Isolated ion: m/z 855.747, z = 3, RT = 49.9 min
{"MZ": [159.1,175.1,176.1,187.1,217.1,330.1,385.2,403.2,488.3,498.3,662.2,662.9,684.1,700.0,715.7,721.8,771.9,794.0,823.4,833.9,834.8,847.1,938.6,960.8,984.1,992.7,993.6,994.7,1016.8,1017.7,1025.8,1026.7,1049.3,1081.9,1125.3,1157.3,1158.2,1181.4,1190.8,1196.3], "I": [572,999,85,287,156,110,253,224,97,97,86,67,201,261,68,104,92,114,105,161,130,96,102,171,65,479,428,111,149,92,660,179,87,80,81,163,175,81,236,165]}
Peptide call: SVSELPIM(ox)HQDWLNGKEFKC(diox)R
Reliability: 25%
Competing matches: SVSELPIM(ox)HQDW(diox)LNGKEFKCR 10%; something unlisted 65%
Positional isomers that this scan does not fully resolve.
Observed mass: 2564.219 Da
Peak identities under the best match: immonium W = 159.1, y1 = 175.1, b2 = 187.1, b4-H2O = 385.2, b4 = 403.2, a5 = 488.3, b5-H2O = 498.3, y16^3 = 684.1, y17-H2O^3 = 715.7, y17^3 = 721.8, y19^3 = 794.0, b14^2 = 833.9, y13^2 = 847.1, y16^2 = 1025.8, y17^2 = 1081.9, b20^2 = 1196.3

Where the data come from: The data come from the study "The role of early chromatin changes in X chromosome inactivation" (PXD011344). The material is from Mus musculus. The proteins underwent trypsin digestion. Acquired on Orbitrap Fusion with HCD. Fragment tolerance: 0.5 m/z.